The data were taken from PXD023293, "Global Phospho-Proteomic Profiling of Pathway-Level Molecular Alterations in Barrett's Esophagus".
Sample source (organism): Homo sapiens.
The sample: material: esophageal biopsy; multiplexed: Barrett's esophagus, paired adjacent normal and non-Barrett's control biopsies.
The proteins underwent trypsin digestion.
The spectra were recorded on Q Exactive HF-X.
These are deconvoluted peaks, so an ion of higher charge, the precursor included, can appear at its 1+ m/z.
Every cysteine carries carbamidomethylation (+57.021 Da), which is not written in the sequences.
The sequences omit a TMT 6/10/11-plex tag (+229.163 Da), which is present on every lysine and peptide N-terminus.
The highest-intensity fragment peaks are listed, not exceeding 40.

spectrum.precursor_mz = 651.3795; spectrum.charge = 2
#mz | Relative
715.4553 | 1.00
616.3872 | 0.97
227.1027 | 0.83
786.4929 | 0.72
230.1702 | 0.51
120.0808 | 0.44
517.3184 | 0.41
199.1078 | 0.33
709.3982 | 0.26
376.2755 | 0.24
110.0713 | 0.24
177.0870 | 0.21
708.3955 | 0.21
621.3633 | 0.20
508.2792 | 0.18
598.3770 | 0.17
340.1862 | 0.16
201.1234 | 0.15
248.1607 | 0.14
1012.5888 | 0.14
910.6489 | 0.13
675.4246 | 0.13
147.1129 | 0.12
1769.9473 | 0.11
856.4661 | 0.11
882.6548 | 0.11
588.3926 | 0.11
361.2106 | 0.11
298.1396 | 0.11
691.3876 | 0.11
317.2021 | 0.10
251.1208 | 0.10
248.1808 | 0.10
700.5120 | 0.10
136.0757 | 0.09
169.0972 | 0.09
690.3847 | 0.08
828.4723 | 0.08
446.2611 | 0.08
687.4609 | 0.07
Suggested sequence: SVTVVAPELSA, probability 0.99
Mods: only the fixed ones | Matched intensity: 49% | Source protein: Protein 4.2 (EPB42, P16452) | Stretches of unproven order: V2-T3, P7-E8, S10-A11
Peak assignments: 177.0870 y2 | 317.2021 b1 | 517.3184 b3 | 616.3872 b4 | 715.4553 b5 | 786.4929 b6 | 1012.5888 b8 | 598.3770 b4-H2O | 588.3926 a4 | 687.4609 a5 | 298.1396 int. APE | 340.1862 int. PEL | 230.1702 whole tag